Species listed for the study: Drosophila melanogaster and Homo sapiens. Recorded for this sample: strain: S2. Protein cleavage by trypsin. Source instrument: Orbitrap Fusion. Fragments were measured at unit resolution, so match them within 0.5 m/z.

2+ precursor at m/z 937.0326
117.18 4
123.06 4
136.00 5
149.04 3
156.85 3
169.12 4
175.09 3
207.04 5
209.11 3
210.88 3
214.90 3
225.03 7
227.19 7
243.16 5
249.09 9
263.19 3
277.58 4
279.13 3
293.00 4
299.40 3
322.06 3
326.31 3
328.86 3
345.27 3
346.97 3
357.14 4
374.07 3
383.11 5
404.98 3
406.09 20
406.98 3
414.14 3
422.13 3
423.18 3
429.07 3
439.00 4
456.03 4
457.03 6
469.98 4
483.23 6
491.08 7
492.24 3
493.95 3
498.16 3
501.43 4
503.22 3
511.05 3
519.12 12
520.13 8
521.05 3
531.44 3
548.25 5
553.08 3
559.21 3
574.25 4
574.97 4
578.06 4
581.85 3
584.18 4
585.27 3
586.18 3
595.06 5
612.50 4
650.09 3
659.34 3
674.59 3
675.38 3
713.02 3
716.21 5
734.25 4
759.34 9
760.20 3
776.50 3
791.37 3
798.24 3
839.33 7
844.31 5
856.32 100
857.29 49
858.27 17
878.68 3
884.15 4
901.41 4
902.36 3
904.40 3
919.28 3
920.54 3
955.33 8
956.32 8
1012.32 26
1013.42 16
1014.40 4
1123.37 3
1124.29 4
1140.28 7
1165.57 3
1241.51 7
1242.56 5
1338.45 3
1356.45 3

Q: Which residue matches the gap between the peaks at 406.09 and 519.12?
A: The step is 113.03; leucine or isoleucine (L/I) has residue mass 113.08 and matches it.

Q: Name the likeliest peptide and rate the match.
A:
* LYELLTQGVPPNLIFR (very strong, 99%)

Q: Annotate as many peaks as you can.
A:
imm. Y 136.00
y1 175.09
a2 249.09
y2 322.06
b3 406.09
b3 isotope 406.98
a4 491.08
b4 519.12
y4 548.25
y6 759.34
y6 isotope 760.20
y7-NH3 839.33
b7-NH3 844.31
y7 856.32
y7 isotope 857.29
y8 955.33
y9 1012.32
y9 isotope 1013.42
y11 1241.51
y11 isotope 1242.56

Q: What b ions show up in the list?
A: b3 and b4.